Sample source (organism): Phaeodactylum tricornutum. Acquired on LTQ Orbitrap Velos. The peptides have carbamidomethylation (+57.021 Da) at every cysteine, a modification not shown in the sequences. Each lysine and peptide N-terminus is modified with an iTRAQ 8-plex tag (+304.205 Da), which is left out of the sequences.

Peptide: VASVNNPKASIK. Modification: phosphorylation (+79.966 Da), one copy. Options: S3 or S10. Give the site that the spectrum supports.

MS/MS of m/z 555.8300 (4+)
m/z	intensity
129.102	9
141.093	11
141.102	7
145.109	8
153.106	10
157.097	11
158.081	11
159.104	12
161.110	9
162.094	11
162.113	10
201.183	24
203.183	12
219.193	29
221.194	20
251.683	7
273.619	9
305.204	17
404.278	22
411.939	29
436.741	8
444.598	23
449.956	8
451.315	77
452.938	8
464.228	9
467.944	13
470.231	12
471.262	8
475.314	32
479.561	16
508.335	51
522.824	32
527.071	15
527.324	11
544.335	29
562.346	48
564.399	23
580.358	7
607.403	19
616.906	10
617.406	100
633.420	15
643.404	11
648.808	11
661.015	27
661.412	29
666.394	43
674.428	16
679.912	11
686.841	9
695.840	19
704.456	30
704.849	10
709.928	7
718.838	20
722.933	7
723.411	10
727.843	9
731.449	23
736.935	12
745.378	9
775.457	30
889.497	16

S10 bears the modification, and the peptide is VASVNNPKAS[Phospho]IK. The ion evidence from b3 at 562.346, y6++ at 666.394 and b5 at 775.457 matches a modified S10 and not a modification on S3.

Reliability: 99%
Peak identities: 451.32 y1 | 564.40 y2 | 666.39 y6++ | 444.60 y6+++ | 723.41 y7++ | 404.28 b1 | 475.31 b2 | 562.35 b3 | 661.41 b4 | 775.46 b5 | 889.50 b6 | 709.93 b8++ | 633.42 y3-H3PO4 | 704.46 y4-H3PO4 | 617.41 y6-H3PO4++ | 674.43 y7-H3PO4++ | 731.45 y8-H3PO4++ | 544.34 b3-H2O | 643.40 b4-H2O | 736.94 b9-NH3++